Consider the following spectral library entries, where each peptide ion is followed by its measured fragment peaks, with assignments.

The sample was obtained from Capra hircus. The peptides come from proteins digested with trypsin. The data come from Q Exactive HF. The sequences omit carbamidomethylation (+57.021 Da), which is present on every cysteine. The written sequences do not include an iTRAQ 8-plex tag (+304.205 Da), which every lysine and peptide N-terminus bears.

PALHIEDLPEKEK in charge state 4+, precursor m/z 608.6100
101.071	20	?
102.055	20	imm. E
110.071	999	imm. H
129.102	17	?
136.076	20	?
139.087	38	?
141.093	38	?
141.102	41	?
143.102	58	?
145.101	94	?
147.108	94	?
149.117	36	?
153.108	47	?
157.097	28	?
159.104	34	?
163.111	66	?
165.118	44	?
166.061	17	?
199.109	24	int PE-CO
201.181	229	?
203.184	113	?
205.191	62	?
219.192	148	?
221.194	57	?
223.156	74	int LH-CO
223.200	44	?
227.103	25	int PE
245.077	21	int ED
251.150	63	int LH
255.116	38	?
305.208	111	?
340.206	36	?
348.226	53	?
358.160	46	int IED
362.225	205	b4++
368.199	32	?
388.281	17	?
418.767	33	b5++
419.250	22	?
442.264	20	?
445.306	57	a2
451.316	96	y1
473.300	270	b2
483.291	36	b6++
495.221	32	int HIED
506.828	23	y3++
540.802	129	b7++
558.387	89	a3
562.351	30	y2-H2O
580.362	59	y2
586.383	411	b3
619.879	119	y5++
676.417	28	y6++
695.446	16	a4
708.456	26	?
723.443	53	b4
776.396	17	?
789.442	19	y8-H2O++
798.453	23	y8++
934.549	74	?
1020.564	22	?
1047.623	20	?
1080.609	23	?
1238.746	27	y5
Conf.: 99%

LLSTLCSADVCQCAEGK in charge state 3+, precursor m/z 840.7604
101.071	110	imm. Q
129.066	85	?
131.082	67	int SA-CO
133.043	830	imm. C(cam)
141.093	95	?
141.105	138	?
143.104	81	?
145.101	182	?
147.108	281	?
159.077	109	int SA
163.111	76	?
178.064	260	?
181.061	76	?
187.108	113	?
201.182	540	?
203.183	178	?
204.080	84	int CA-CO
205.190	95	?
219.193	389	?
221.195	185	?
223.201	78	?
232.076	95	int CA
248.070	80	int CS
260.107	73	int VC
272.070	155	?
274.101	155	int SAD
289.096	393	int CQ
301.097	76	?
305.209	241	whole tag
342.222	105	?
343.108	71	?
351.227	149	?
358.118	106	?
390.301	99	a1
407.770	149	?
416.773	77	?
418.293	999	b1
434.135	282	int CSAD
449.127	99	int CQC
451.316	251	y1
503.379	91	a2
508.337	833	y2
531.377	659	b2
600.401	173	b3-H2O
618.409	289	b3
619.372	126	y3-H2O
637.379	411	y3
701.447	409	b4-H2O
708.417	396	y4
719.458	464	b4
804.547	80	a5
814.529	241	b5-H2O
832.540	478	b5
868.447	301	y5
901.565	124	?
964.581	71	a6
979.476	110	y6-NH3
992.573	215	b6
996.516	82	?
1061.590	75	b7-H2O
1079.611	93	b7
1156.537	98	y7
1265.667	543	b9
1364.736	79	b10
Conf.: 99%

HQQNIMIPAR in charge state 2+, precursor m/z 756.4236
110.071	248	imm. H
141.093	59	?
141.103	83	int PA-CO
143.108	60	?
145.101	98	?
147.109	132	?
159.104	57	?
163.110	45	?
169.097	67	int PA
175.119	357	y1
201.183	224	?
203.184	126	?
214.101	49	?
219.193	92	?
221.194	61	?
229.130	46	y2-NH3
266.125	84	?
283.177	40	?
305.208	66	?
326.182	254	y3-NH3
343.209	345	y3
352.142	41	?
354.140	45	?
356.194	51	int QNI
406.718	234	?
414.274	187	a1
439.223	56	?
442.269	229	b1
449.264	119	?
456.296	89	y4
463.260	121	b5++
467.222	66	?
484.251	47	int QQNI
487.234	39	int QNIM
508.230	57	?
570.329	98	b2
587.335	107	y5
593.314	44	?
597.287	45	?
621.310	101	?
698.389	42	b3
700.419	83	y6
707.334	42	?
752.349	134	?
797.431	41	y7-NH3
812.428	109	b4
814.461	132	y7
838.375	39	?
865.432	125	?
897.519	39	a5
925.509	132	b5
942.518	186	y8
952.499	55	?
1052.571	48	?
1053.550	109	y9-NH3
1056.560	88	b6
1070.579	353	y9
1080.564	151	?
1190.617	64	?
1207.637	999	?
1293.658	78	?
1365.726	66	?
1369.740	91	?
1371.740	76	?
Conf.: 99%

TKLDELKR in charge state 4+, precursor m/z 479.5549
102.055	132	imm. E
112.087	143	imm. R-NH3
128.062	162	?
139.087	249	?
141.092	322	?
145.100	157	?
147.110	343	?
149.117	131	?
153.108	602	?
157.098	241	?
158.093	135	y1-NH3
159.104	480	?
163.111	348	?
165.119	177	?
175.119	849	y1
201.183	736	?
203.184	685	?
205.191	473	?
219.193	364	?
221.194	376	?
223.201	196	?
305.207	306	?
360.754	230	y3++
362.231	111	?
388.243	122	?
405.782	91	?
406.256	162	b1
416.276	85	y4-H2O++
419.780	381	b2++
425.275	999	y4++
438.773	89	?
439.529	116	?
482.790	124	y5++
533.836	621	b4++
537.341	113	?
537.672	528	?
539.331	151	y6++
545.342	89	?
566.010	104	?
574.396	85	?
584.032	156	?
584.367	260	?
586.368	127	?
587.035	84	?
590.381	230	y2-NH3
590.705	135	?
591.704	153	?
598.357	231	b5++
653.901	187	?
696.918	86	?
703.450	102	?
723.946	202	?
725.950	86	?
726.948	111	?
731.945	115	?
762.460	158	?
794.490	91	?
801.483	93	?
803.002	90	?
806.005	209	?
849.539	98	y4
964.573	88	y5
1077.667	103	y6
1306.788	170	?
Conf.: 99%

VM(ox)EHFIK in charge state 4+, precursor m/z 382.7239
102.080	25	?
110.071	306	imm. H
129.102	18	?
130.086	47	?
138.609	41	?
139.087	12	?
141.092	26	?
143.107	17	?
145.100	26	?
147.110	48	?
149.117	13	?
152.607	66	?
153.108	999	?
159.104	14	?
166.086	14	?
169.115	12	?
185.119	12	?
186.151	30	?
187.126	21	?
188.150	32	?
190.152	39	?
192.159	28	?
201.183	172	?
203.184	120	?
205.190	61	?
219.193	61	?
221.104	33	?
221.195	46	?
223.201	17	?
233.165	17	?
239.114	14	?
249.098	34	?
257.139	33	?
267.109	37	?
285.134	29	?
305.209	44	whole tag
332.134	20	?
350.147	34	?
363.215	45	?
376.283	21	a1
377.211	81	?
380.206	15	?
395.213	127	?
404.278	72	b1
409.211	81	b4++
414.148	29	?
424.766	19	y4++
436.748	19	?
451.315	85	y1
468.749	29	?
469.237	14	?
487.317	27	b2-CH4SO
497.214	15	?
533.219	15	?
551.318	31	b2
561.209	14	int M(ox)EHF
564.399	37	y2
588.361	12	?
616.359	59	b3-CH4SO
652.363	16	a3
680.355	55	b3
711.470	28	y3
753.417	18	b4-CH4SO
817.417	17	b4
Conf.: 99%